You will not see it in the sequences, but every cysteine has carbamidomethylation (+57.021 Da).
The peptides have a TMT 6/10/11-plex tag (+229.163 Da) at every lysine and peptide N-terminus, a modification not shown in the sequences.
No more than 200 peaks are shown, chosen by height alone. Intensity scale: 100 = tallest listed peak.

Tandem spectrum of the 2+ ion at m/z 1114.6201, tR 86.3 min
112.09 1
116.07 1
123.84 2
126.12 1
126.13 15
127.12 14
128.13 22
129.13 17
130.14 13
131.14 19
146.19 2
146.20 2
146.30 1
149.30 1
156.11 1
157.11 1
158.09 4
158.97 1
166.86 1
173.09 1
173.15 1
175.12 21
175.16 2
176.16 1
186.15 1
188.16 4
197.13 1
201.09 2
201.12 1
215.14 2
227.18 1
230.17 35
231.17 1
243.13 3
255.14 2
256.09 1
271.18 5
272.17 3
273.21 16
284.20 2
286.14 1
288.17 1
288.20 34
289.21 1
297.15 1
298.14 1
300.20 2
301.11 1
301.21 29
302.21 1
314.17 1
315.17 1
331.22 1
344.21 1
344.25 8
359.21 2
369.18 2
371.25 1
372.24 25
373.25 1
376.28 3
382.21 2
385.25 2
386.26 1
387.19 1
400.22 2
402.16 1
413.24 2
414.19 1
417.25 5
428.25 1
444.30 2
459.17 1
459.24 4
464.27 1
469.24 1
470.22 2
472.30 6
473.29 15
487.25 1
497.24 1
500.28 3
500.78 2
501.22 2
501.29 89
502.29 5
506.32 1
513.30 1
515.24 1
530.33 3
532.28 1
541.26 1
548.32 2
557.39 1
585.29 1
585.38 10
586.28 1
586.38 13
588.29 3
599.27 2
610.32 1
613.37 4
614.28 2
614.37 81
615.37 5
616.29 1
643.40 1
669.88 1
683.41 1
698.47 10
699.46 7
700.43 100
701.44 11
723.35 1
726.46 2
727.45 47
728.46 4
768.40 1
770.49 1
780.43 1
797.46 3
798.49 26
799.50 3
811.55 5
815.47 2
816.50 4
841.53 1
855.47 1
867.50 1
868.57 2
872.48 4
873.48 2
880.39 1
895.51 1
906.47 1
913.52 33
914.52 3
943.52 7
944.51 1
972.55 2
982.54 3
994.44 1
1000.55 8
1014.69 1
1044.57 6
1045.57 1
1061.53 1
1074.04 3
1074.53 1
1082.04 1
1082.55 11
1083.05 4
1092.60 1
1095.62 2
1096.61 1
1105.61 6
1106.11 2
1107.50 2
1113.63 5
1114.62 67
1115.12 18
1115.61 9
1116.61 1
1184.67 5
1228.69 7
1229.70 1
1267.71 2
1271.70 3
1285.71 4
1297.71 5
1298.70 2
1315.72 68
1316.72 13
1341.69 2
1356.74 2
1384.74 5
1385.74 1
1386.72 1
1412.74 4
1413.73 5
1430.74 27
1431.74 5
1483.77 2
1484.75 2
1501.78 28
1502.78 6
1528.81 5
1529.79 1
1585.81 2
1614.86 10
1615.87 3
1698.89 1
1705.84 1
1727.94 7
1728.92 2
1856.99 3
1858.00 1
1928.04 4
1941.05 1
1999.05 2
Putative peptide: AAELIAN[Deamidated]SLATAGDGLIELR
Confidence in the match: 0.99
Competing matches: none close
Molecular formula: C94[13C]4H167N24[15N]O33
Bonds covered: 18 of 19
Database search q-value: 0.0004
Identified fragments: 175.12: y1, 288.20: y2, 417.25: y3, 530.33: y4, 700.43: y6, 815.47: y7, 872.48: y8, 943.52: y9, 1044.57: y10, 1228.69: y12, 1315.72: y13, 1430.74: y14, 1501.78: y15, 1614.86: y16, 1727.94: y17, 1856.99: y18, 1928.04: y19, 301.21: b1, 372.24: b2, 501.29: b3, 614.37: b4, 727.45: b5, 798.49: b6, 913.52: b7, 1000.55: b8, 1184.67: b10, 1285.71: b11, 1356.74: b12, 1528.81: b14, 1585.81: b15, 1698.89: b16, 1941.05: b18, 157.11: y1-H2O, 158.09: y1-NH3, 271.18: y2-NH3, 400.22: y3-NH3, 513.30: y4-NH3, 683.41: y6-NH3, 797.46: y7-H2O, 855.47: y8-NH3, 1297.71: y13-H2O, 1298.70: y13-NH3, 1412.74: y14-H2O, 1413.73: y14-NH3, 1483.77: y15-H2O, 1484.75: y15-NH3, 895.51: b7-H2O, 982.54: b8-H2O, 1095.62: b9-H2O, 1267.71: b11-H2O, 273.21: a1, 344.25: a2, 473.29: a3, 586.38: a4, 699.46: a5, 770.49: a6, 972.55: a8, 1105.61: precursor-H2O^2, 1114.62: precursor^2, 173.09: int AT, 201.09: int AE, 201.12: int SL, 215.14: int EL-CO, 227.18: int LI, 243.13: int EL, 284.20: int GLI, 286.14: int DGL, 301.11: int AGDG, 314.17: int AEL, 387.19: int IAN[Deamidated]S, 413.24: int LIAN[Deamidated], 112.09: immonium R-NH3, 230.17: whole tag, 126.12: reporter ion, 126.13: reporter ion, 127.12: reporter ion, 128.13: reporter ion, 129.13: reporter ion, 130.14: reporter ion, 131.14: reporter ion, 231.17: whole tag isotope, 289.21: y2 isotope, 302.21: b1 isotope, 373.25: b2 isotope, 502.29: b3 isotope, 615.37: b4 isotope, 701.44: y6 isotope, 728.46: b5 isotope, 799.50: b6 isotope, 873.48: y8 isotope, 914.52: b7 isotope, 1045.57: y10 isotope, 1106.11: precursor-H2O^2 isotope, 1115.12: precursor^2 isotope, 1316.72: y13 isotope, 1431.74: y14 isotope, 1502.78: y15 isotope, 1615.87: y16 isotope, 1858.00: y18 isotope

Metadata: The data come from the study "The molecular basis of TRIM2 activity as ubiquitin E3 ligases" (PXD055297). Species listed for the study: Homo sapiens and Mus musculus. Sample details: method: TMT isobaric labelling, high pH reversed-phase fractionation, nanoLC-MS/MS DDA; fraction: fraction 10. The proteins underwent trypsin digestion. Precursors were fragmented using HCD.